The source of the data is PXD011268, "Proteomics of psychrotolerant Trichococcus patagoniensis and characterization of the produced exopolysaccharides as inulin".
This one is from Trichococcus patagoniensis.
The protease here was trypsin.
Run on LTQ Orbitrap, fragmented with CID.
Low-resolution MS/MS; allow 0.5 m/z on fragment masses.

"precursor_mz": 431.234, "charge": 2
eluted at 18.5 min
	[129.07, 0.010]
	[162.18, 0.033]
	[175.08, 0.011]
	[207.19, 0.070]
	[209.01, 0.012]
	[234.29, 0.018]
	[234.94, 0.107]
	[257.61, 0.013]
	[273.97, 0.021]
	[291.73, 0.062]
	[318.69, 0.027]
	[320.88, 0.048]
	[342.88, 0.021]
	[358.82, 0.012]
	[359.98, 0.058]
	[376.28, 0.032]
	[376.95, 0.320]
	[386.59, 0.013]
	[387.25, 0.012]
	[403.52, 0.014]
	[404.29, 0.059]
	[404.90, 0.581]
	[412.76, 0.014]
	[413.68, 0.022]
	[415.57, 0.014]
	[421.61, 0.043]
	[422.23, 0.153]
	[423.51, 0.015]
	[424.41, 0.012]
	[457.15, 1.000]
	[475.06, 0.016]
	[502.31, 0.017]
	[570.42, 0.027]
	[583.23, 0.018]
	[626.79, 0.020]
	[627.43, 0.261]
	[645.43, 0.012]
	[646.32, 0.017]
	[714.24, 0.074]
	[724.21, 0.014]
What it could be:
* FSGLPANR, almost certain
Cleavages seen: 4 of 7; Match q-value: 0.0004; Taxon: Trichococcus patagoniensis; Order taken from the database: G3-L4, A6-R8
Peak labels:
- b(2), 234.94
- b(3)-H2O, 273.97
- y(3), 359.98
- b(4), 404.90
- prec-H2O++, 422.23
- y(4), 457.15
- y(6), 627.43
- y(7), 714.24